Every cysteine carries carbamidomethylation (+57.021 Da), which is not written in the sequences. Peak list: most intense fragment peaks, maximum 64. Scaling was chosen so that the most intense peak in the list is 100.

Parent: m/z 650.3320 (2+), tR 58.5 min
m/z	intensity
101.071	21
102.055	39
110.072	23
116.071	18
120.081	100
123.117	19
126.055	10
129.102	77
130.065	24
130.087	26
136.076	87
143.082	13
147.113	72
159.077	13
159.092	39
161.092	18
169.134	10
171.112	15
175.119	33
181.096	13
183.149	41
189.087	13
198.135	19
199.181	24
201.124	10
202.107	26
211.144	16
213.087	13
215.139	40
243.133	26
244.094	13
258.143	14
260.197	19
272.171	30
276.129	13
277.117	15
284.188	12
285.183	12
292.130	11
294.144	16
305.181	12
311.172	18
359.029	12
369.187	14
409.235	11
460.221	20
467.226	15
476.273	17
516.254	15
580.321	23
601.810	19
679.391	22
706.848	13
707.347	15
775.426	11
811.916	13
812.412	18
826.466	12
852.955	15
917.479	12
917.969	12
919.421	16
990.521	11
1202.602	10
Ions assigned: 129.102 = y1-H2O, 147.113 = y1, 102.055 = Imm-E, 159.092 = Imm-W, 130.087 = y1-NH3, 101.071 = Imm-Q, 601.810 = y10++, 476.273 = y4, 258.143 = y2-H2O, 292.130 = b3-H2O, 775.426 = y6, 990.521 = y8, 1202.602 = y10
Possible peptides:
1. PPDSQWISLEK, very strong
Modifications: none | Elemental formula: C59H90N14O19 | Monoisotopic mass: 1298.6507 Da | Precursor error: -0.9 ppm | Explained intensity: 26% | Taxon: Ectocarpus siliculosus | Measured neutral mass: 1298.649 Da | Cleavage: one end was not made by the enzyme | Stretches of unproven order: P2-D3, S4-Q5, W6-I7, S8-E10

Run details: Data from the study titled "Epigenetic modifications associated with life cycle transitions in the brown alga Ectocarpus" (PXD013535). Species sampled: Ectocarpus siliculosus. Sample conditions: strain: Ec32; material: histones from isolated nuclei; extract: acid-extracted histones, SDS-PAGE gel band, protease digest. Proteins were proteolysed with trypsin. The mass spectrometer used was Q Exactive HF-X, with HCD as the fragmentation method.